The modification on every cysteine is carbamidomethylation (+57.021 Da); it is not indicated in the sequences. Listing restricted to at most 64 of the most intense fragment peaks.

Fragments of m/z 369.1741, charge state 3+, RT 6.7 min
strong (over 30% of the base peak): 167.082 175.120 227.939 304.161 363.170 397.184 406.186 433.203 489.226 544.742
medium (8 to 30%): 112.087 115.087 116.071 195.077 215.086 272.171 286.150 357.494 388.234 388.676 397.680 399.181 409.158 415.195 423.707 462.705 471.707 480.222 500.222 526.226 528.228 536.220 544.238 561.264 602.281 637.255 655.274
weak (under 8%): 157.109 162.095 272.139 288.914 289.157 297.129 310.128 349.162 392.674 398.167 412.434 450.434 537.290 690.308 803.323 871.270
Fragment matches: imm(R-NH3) at 112.09; y1-H2O at 157.11; y1 at 175.12; y2-H2O at 286.15; y2 at 304.16; precursor-H2O+++ at 363.17; b6-H2O++ at 392.67; b3-NH3 at 399.18; y3-H2O at 415.20; y6++ at 423.71; y3 at 433.20; y7-H2O++ at 480.22; y7++ at 489.23; b4-NH3 at 528.23; y4-NH3 at 544.24; y4 at 561.26; y5 at 690.31
Match: QMREQEER
Confidence: 99%
Mods: none
Formula: C42H72N16O17S
Theoretical neutral mass: 1104.4982 Da
Matched intensity: 46%
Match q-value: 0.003

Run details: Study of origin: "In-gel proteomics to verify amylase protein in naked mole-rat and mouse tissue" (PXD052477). Organisms in this study: Mus musculus and Heterocephalus glaber. The digestion used trypsin. The measurements used Orbitrap Exploris 480 as the mass spectrometer and HCD for fragmentation.